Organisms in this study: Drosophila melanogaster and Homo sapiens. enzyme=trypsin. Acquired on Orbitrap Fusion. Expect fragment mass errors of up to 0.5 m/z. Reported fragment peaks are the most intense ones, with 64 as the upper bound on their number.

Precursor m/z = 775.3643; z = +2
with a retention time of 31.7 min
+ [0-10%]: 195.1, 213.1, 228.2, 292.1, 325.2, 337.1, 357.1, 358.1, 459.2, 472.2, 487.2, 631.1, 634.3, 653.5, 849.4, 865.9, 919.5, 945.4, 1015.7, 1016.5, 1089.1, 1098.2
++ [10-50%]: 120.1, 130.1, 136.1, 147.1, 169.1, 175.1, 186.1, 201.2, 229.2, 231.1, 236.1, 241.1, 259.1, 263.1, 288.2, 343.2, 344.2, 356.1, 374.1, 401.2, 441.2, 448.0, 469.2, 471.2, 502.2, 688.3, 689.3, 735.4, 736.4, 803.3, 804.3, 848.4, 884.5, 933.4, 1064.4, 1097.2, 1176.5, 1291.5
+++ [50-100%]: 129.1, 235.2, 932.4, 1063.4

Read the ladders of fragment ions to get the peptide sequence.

Neutral precursor mass: 1548.714 Da, from m/z 775.3643 at charge 2+.

y series | from C-terminus | start H2O + H+ (19.018):
y1 175.1: +156.1 = R
y2 288.2: +113.1 = L/I
y3 401.2: +113.0 = L/I
y4 502.2: +101.0 = T
y5 688.3: +186.1 = W
y6 803.3: +115.0 = D
y7 932.4: +129.1 = E
y8 1063.4: +131.0 = M
y9 1176.5: +113.1 = L/I
y10 1291.5: +115.0 = D
Taking the last y ion from MH+ leaves 258.2 = possibly E + E

b ions read from the N-terminal end; the starting point is a proton (1.007):
b2 259.1: +258.1 = possibly E + E
b3 374.1: +115.0 = D
b4 487.2: +113.1 = L/I

These steps get as far as [gap 258.1]DLMEDWTLLR, leaving the gaps open. Read L as L or I.

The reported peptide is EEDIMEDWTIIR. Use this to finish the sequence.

258.1 Da is EE, whose residues add up to 258.085.
Its calculated mass is 1548.713 Da, and the precursor gives 1548.714.

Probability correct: 99%
Ion assignments:
y1 175.1
y2 288.2
y3 401.2
y4 502.2
y5 688.3
y6 803.3
y7 932.4
y8 1063.4
y9 1176.5
y10 1291.5
b2 259.1
b3 374.1
b4 487.2
b2-H2O 241.1
b3-H2O 356.1
b4-H2O 469.2
a2 231.1
a4 459.2
b3-H2O M+1 357.1
y5 M+1 689.3
y6 M+1 804.3
y7 M+1 933.4
y8 M+1 1064.4